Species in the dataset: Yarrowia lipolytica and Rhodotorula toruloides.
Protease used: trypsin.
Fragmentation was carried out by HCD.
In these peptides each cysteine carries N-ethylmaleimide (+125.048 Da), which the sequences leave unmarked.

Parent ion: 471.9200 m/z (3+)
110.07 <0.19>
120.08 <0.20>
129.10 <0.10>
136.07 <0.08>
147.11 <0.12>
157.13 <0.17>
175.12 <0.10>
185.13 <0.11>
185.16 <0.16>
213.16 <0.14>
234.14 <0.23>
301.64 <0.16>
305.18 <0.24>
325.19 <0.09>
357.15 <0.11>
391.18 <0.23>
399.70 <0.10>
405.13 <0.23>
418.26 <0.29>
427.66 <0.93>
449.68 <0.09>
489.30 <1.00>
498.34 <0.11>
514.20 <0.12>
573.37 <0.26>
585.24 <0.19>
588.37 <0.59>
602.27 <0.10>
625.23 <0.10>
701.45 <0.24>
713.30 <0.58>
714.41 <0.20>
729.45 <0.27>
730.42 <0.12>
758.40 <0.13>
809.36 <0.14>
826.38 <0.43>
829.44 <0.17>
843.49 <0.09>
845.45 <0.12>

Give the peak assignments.
ion	m/z
y5	489.30
y6	588.37
b6	713.30
b7	826.38
y4	418.26
y3	305.18
y7	701.45
y2	234.14
imm F	120.08
b5	585.24
imm H	110.07
int AL-CO	157.13
int LV-CO	185.16
b7-NH3	809.36
int LV	213.16
b4	514.20
y1	147.11
b6²⁺	357.15
int AL	185.13
y1-H2O	129.10

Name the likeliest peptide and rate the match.
* FNHDAQLVALASK (99%)

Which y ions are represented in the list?
y1, y2, y3, y4, y5, y6 and y7.

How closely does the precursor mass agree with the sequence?
Computed m/z 471.9210, giving -2.1 ppm error.